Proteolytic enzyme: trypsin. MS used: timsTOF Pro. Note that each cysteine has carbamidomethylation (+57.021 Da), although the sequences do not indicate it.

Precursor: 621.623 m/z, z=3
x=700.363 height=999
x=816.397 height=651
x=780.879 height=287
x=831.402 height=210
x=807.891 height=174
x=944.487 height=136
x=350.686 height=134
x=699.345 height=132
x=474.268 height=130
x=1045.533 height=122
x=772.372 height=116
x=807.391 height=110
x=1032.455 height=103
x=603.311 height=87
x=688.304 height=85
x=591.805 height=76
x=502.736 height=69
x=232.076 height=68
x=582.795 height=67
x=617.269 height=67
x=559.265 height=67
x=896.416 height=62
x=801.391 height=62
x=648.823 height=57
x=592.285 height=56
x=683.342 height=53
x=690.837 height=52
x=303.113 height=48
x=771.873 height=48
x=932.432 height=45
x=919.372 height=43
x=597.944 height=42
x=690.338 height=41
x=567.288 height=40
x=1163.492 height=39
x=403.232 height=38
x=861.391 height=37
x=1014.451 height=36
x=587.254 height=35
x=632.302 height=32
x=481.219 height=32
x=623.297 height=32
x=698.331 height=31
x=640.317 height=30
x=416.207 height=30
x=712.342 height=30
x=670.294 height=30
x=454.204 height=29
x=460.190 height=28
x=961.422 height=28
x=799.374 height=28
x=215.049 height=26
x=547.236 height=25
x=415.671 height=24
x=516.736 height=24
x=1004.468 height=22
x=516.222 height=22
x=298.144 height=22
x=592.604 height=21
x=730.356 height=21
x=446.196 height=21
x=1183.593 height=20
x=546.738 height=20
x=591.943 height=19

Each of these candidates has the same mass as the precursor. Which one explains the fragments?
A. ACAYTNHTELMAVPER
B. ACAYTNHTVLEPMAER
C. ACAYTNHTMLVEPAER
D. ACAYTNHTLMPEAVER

Answer D: ACAYTNHTLMPEAVER. Series b and y, matched ions: 12 for A, 12 for B, 15 for C and 22 for D.

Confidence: 0.99
Peaks accounted for: y(6)+ 700.363, y(14)++ 816.397, y(13)++ 780.879, y(7)+ 831.402, y(14)-NH3++ 807.891, y(8)+ 944.487, y(6)++ 350.686, y(12)++ 699.345, y(4)+ 474.268, y(9)+ 1045.533, y(13)-NH3++ 772.372, y(14)-H2O++ 807.391, b(9)+ 1032.455, y(5)+ 603.311, y(10)++ 591.805, b(2)+ 232.076, y(10)-H2O++ 582.795, y(15)++ 896.416, y(11)++ 648.823, y(6)-NH3+ 683.342, y(12)-NH3++ 690.837, b(3)+ 303.113, y(13)-H2O++ 771.873, b(8)+ 919.372, y(15)+++ 597.944, y(12)-H2O++ 690.338, b(10)+ 1163.492, y(3)+ 403.232, b(9)-H2O+ 1014.451, y(11)-NH3++ 640.317, y(7)++ 416.207, int. TNHT 454.204, b(8)++ 460.190, b(9)++ 516.736, a(9)+ 1004.468, int. YTNH 516.222